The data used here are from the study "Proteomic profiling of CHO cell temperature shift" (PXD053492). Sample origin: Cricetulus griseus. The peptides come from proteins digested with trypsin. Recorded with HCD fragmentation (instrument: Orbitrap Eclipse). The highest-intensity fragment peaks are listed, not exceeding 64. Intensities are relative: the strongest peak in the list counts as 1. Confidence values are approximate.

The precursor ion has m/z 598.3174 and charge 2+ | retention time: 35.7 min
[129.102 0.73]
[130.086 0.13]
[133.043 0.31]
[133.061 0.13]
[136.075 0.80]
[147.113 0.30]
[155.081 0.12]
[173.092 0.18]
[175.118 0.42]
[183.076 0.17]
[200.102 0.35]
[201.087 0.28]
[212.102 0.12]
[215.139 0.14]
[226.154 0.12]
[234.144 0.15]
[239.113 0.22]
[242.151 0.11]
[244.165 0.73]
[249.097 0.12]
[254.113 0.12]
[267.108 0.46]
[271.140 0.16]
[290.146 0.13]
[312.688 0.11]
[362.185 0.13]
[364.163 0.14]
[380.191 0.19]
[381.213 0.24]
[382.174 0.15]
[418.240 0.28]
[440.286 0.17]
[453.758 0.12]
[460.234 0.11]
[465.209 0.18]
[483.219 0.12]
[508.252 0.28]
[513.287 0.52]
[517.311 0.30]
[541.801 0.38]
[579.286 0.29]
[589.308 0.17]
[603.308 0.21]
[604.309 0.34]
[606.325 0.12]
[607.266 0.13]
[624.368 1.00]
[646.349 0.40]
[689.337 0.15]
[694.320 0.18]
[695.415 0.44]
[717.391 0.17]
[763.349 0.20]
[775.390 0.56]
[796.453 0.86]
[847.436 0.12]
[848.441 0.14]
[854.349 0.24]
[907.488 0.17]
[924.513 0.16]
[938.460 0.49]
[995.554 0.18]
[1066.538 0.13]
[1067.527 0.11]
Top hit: EAAQTAPSPVPK [0.99]
Precursor error: -3.5 ppm
Bonds covered: 8 of 11
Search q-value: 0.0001
Precursor neutral mass: 1194.620 Da
Stretches of unproven order: E1-A2, P7-S8, P9-V10
Marked peaks: 129.10 is y1-H2O, 130.09 is y1-NH3, 147.11 is y1, 173.09 is a2, 183.08 is b2-H2O, 201.09 is b2, 226.15 is y2-H2O, 244.17 is y2, 254.11 is b3-H2O, 271.14 is internal AAQ, 312.69 is y6++, 381.21 is internal PSPV, 382.17 is b4-H2O, 440.29 is y4, 453.76 is y9-H2O++, 483.22 is b5-H2O, 589.31 is parent-H2O++, 624.37 is y6, 695.42 is y7, 796.45 is y8, 907.49 is y9-NH3, 924.51 is y9, 995.55 is y10
Probably mixed in: HELQANC[+57.0215]YEEVKDR, 3+, precursor 597.61. Ions: 175.12 is y1, 267.11 is b2, 290.15 is y2, 380.19 is b3, 418.24 is y3, 508.25 is b4, 517.31 is y4, 579.29 is b5, 646.35 is y5, 775.39 is y6, 938.46 is y7